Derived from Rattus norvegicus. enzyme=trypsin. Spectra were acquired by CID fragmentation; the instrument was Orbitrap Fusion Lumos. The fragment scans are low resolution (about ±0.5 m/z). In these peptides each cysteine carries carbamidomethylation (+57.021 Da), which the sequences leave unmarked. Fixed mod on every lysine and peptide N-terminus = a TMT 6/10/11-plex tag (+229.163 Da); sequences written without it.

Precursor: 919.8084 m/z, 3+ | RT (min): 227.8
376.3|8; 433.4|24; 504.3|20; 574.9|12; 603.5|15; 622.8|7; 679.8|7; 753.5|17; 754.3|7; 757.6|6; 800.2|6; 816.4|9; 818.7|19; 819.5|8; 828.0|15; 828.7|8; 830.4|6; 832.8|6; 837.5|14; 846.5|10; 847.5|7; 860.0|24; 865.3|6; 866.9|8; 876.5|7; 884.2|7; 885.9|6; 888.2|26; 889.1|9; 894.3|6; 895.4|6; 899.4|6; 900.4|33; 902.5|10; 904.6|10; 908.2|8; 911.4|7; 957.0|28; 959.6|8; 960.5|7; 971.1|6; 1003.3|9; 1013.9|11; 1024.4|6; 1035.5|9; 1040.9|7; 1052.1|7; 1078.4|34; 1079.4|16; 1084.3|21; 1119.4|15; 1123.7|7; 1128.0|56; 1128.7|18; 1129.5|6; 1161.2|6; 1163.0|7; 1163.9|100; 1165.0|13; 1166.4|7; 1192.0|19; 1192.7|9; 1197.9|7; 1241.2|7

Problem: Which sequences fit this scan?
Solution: {"DGTTHSTSLDLFMYLNEVAGK": 0.99}

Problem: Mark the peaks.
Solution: [(376.3, "y1+"), (433.4, "y2+"), (504.3, "y3+"), (603.5, "y4+"), (846.5, "y6+"), (959.6, "y7+"), (757.6, "y11++"), (622.8, "b10++"), (818.7, "b13++"), (900.4, "b14++"), (1013.9, "b16++"), (1078.4, "b17++"), (1163.0, "b19++"), (1192.0, "b20++"), (911.4, "b7-H2O+"), (1128.0, "y18++ or b18++")]

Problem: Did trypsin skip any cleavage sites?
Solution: No missed cleavages.

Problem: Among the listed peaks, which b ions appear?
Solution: b10, b13, b14, b16, b17, b19 and b20.